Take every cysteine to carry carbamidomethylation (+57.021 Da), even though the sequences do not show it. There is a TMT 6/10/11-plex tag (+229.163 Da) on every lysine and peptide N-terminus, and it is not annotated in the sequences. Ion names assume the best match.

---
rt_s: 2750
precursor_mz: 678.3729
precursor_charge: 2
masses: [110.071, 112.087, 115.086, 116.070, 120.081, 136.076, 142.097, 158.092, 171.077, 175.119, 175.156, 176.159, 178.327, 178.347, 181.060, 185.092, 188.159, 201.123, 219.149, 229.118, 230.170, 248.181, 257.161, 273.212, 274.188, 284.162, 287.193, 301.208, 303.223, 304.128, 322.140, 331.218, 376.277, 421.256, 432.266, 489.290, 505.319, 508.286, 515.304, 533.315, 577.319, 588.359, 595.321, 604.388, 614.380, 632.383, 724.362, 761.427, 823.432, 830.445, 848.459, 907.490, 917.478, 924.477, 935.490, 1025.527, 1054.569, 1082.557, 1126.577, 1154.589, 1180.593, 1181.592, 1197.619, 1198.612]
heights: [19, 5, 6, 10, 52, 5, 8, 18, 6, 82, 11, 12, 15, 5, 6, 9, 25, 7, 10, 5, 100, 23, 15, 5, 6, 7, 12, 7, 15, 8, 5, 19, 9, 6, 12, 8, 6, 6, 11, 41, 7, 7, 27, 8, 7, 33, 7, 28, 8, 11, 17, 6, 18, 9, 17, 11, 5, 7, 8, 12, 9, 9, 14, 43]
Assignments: 175.119 [y1], 274.188 [y2], 421.256 [y3], 508.286 [y4], 595.321 [y5], 724.362 [y6], 823.432 [y7], 924.477 [y8], 1025.527 [y9], 331.218 [b1], 432.266 [b2], 533.315 [b3], 632.383 [b4], 761.427 [b5], 848.459 [b6], 935.490 [b7], 1082.557 [b8], 158.092 [y1-NH3], 257.161 [y2-NH3], 515.304 [b3-H2O], 830.445 [b6-H2O], 917.478 [b7-H2O], 303.223 [a1], 505.319 [a3], 604.388 [a4], 907.490 [a7], 1054.569 [a8], 201.123 [internal TV], 229.118 [internal VE], 304.128 [internal SSF-H2O], 322.140 [internal SSF], 112.087 [immonium R-NH3], 120.081 [immonium F], 230.170 [tag ion]
Interpretation: TTTVESSFVR
How sure: confident
PTMs: only the fixed ones; Elemental formula: C56[13C]4H99N14[15N]O20; Mass error: +1.3 ppm; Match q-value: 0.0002; Protein: Smoothelin (SMTN, P53814); Precursor neutral mass: 1354.731 Da; Stretches of unproven order: none

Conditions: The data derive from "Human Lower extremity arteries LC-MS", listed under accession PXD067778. The sample under study is from Homo sapiens. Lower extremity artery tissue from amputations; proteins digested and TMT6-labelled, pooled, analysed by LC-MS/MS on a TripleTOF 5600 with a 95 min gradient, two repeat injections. The proteins had been digested by trypsin. Acquisition details: instrument TripleTOF 5600, fragmentation HCD.